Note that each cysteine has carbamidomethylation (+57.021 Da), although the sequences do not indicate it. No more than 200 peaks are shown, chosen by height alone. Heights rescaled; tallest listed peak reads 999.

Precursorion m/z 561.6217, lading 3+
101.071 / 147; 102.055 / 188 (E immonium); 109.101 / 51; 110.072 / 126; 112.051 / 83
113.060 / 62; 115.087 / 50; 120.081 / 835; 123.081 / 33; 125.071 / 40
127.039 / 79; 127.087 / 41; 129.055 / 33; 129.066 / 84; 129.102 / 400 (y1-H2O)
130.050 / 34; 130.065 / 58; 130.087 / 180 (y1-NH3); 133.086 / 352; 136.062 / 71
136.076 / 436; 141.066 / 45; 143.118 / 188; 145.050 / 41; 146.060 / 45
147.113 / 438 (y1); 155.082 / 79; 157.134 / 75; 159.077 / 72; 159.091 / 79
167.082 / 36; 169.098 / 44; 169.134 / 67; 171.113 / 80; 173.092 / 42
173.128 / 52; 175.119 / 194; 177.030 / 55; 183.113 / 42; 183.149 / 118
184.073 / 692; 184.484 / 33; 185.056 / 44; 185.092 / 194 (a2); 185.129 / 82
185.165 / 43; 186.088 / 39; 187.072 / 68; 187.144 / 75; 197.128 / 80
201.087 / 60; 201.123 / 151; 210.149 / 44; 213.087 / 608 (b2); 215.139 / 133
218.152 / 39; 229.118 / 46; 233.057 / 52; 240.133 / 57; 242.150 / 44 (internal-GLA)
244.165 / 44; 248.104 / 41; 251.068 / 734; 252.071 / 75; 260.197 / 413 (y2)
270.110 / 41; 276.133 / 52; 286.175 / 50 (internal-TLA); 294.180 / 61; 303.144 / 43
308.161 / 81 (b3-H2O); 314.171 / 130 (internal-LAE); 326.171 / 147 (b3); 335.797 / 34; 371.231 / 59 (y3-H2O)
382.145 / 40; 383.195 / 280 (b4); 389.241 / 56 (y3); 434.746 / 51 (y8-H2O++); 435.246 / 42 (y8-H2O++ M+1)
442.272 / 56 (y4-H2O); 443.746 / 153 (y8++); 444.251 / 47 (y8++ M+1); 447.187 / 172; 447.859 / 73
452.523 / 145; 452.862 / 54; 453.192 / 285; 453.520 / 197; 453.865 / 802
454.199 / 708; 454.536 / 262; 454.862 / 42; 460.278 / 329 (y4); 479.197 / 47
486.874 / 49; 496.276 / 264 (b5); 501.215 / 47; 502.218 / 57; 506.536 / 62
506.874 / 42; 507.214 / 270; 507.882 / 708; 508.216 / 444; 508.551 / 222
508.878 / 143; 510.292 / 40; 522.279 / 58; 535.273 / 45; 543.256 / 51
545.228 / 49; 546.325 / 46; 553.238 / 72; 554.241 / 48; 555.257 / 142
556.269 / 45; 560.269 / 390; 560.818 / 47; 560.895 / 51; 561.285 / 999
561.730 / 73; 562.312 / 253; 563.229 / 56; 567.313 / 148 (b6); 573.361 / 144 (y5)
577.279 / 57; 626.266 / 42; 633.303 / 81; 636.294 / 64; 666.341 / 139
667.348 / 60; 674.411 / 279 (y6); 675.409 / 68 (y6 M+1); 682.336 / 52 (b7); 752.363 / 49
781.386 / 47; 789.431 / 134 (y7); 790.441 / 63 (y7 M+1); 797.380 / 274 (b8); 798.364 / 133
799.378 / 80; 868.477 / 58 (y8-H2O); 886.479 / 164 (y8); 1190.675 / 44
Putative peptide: DPLGLADDPDTLAELK
Certainty: confident
Close rivals: nothing close
Modified residues: none
Formula: C73H119N17O28
Calculated monoisotopic mass: 1681.8410 Da
Error: +1.3 ppm
Explained intensity: 27%
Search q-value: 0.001
Measured neutral mass: 1681.843 Da
Peptide ends: one end was not made by the enzyme

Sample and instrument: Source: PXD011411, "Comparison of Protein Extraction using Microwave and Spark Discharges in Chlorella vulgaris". Organism of origin: Chlorella vulgaris. The sample: material: whole cells; treatment: spark discharge; extract: pellet; time: directly processed. The digest was prepared with trypsin. MS instrument: Q Exactive | fragmentation: HCD.